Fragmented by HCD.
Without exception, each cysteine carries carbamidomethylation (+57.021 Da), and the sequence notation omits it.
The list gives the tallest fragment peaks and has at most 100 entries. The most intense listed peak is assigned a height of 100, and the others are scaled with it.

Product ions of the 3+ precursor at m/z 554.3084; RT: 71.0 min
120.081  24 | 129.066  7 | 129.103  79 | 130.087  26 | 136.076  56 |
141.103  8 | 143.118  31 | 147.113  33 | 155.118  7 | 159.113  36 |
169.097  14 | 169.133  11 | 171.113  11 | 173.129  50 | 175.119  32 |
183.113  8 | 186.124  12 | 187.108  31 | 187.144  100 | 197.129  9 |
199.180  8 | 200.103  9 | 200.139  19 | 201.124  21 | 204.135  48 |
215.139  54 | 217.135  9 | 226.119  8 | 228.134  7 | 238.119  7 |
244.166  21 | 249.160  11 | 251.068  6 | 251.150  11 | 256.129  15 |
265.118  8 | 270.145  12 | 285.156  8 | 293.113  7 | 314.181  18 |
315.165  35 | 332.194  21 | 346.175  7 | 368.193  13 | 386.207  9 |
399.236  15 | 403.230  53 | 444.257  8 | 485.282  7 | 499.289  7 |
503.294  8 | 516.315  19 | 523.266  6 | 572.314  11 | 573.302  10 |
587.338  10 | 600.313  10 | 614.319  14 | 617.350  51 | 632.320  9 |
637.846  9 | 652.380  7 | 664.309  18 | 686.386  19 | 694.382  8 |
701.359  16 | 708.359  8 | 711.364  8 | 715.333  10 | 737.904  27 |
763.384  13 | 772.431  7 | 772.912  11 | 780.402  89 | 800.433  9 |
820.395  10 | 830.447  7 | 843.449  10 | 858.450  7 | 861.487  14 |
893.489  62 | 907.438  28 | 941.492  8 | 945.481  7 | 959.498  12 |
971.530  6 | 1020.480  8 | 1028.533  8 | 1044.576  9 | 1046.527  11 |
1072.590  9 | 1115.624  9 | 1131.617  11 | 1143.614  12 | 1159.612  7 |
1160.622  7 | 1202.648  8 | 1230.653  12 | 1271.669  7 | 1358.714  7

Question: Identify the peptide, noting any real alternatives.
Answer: VSSLQREPFTIAQGK [99%]

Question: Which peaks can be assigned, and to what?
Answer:
- 129.10: y1-H2O
- 403.23: y4
- 204.14: y2
- 159.11: a2
- 315.17: y3-NH3
- 147.11: y1
- 187.11: b2
- 737.90: y13++
- 130.09: y1-NH3
- 120.08: immonium F
- 332.19: y3
- 516.32: y5
- 314.18: y3-H2O
- 256.13: b3-H2O
- 169.10: b2-H2O
- 861.49: y8
- 186.12: y2-H2O
- 772.91: y14-NH3++
- 573.30: b10++
- 800.43: b7
- 637.85: y11++
- 386.21: y4-NH3
- 772.43: a7
- 346.18: internal-PFT
- 485.28: internal-SLQR
- 499.29: y5-NH3

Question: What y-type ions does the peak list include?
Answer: y1, y2, y3, y4, y5, y8, y11 and y13.

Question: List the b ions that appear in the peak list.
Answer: b2, b7 and b10.

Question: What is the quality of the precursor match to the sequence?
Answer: The theoretical m/z is 554.3054, which gives an error of +5.4 ppm.